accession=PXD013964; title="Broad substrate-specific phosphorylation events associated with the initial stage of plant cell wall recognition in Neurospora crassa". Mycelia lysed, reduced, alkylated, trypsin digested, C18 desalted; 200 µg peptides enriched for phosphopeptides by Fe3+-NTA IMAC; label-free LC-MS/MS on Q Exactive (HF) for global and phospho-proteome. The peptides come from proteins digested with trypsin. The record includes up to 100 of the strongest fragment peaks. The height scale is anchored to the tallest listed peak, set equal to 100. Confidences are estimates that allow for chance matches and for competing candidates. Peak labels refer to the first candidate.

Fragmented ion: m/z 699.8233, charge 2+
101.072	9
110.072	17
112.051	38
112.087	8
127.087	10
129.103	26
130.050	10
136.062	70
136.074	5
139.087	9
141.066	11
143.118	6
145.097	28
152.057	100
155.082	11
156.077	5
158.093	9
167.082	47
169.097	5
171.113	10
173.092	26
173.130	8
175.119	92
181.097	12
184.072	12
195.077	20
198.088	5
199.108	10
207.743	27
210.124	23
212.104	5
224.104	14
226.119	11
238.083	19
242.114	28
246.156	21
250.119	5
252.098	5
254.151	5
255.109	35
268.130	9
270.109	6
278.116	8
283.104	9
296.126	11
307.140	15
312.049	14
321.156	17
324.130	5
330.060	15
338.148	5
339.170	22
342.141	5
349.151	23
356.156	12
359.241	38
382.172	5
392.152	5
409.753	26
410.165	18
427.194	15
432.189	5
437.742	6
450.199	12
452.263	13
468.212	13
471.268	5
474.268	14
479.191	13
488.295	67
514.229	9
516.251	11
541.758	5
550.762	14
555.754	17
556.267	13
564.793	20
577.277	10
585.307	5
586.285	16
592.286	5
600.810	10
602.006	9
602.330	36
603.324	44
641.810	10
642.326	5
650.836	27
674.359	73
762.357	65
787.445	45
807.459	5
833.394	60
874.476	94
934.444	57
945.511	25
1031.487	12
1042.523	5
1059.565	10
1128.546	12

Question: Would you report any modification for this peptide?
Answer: Yes, this peptide carries phosphorylation on S3.

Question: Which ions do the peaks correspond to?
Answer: 175.119 y(1), 488.295 y(4), 603.324 y(5), 674.359 y(6), 787.445 y(7), 874.476 y(8), 437.742 y(8)++, 945.511 y(9), 1059.565 y(10), 173.092 b(2), 158.093 y(1)-NH3, 471.268 y(4)-NH3, 585.307 y(5)-H2O, 1042.523 y(10)-NH3, 564.793 y(11)-H3PO4++, 155.082 b(2)-H2O, 242.114 b(3)-H3PO4, 356.156 b(4)-H3PO4, 427.194 b(5)-H3PO4, 514.229 b(6)-H3PO4, 145.097 a(2), 650.836 prec-H3PO4++, 112.087 Imm-R-NH3

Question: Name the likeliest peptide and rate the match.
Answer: TAS[Phospho]NASLADANKR
How sure: 99%

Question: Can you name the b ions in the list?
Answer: b2.

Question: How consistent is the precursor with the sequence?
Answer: The error is +1.4 ppm relative to the theoretical m/z of 699.8223.

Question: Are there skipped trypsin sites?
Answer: It contains 1, located after K12.